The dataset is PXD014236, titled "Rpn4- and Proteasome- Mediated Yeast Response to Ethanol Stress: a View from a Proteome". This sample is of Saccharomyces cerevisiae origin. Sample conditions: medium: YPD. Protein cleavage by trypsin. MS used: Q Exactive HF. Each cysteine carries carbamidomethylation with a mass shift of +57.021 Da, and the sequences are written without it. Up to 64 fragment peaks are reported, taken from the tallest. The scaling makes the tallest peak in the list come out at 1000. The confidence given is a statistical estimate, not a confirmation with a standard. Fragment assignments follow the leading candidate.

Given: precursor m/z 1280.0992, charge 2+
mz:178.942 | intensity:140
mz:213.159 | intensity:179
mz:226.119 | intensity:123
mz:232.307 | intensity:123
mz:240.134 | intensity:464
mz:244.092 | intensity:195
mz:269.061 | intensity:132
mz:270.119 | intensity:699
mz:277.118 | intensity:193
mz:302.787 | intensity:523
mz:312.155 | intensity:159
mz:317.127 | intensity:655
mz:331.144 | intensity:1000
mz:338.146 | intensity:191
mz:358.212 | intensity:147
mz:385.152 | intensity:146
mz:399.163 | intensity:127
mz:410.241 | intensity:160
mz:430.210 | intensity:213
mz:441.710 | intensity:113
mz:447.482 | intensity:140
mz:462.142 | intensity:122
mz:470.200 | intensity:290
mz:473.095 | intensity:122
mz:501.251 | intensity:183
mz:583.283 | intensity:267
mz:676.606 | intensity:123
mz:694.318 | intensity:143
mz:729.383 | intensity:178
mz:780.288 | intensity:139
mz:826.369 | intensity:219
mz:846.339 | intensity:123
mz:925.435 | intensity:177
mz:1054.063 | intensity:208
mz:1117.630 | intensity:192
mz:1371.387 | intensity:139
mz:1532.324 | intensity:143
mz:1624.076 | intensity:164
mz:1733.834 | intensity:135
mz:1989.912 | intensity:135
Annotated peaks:
mz,ion
270.119,y2
317.127,int(GCV)
331.144,b3
338.146,int(AEH)
399.163,y3
430.210,b4
470.200,y4
583.283,y5
694.318,y6-H2O
826.369,y7
925.435,y8
1733.834,b15
Match: IGCVLAQCLFDEDIVNEIAEHN (prob. 90%)
Mods: only the fixed ones | Monoisotopic mass: 2558.1781 Da | Error: +2.2 ppm | Bond coverage: 8 of 21 | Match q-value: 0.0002 | Source protein: Eukaryotic translation initiation factor 5 (TIF5, P38431) | Residues: 287-308 | Order not shown by the fragments: I1-C3, L5-I14, N16-E17, H21-N22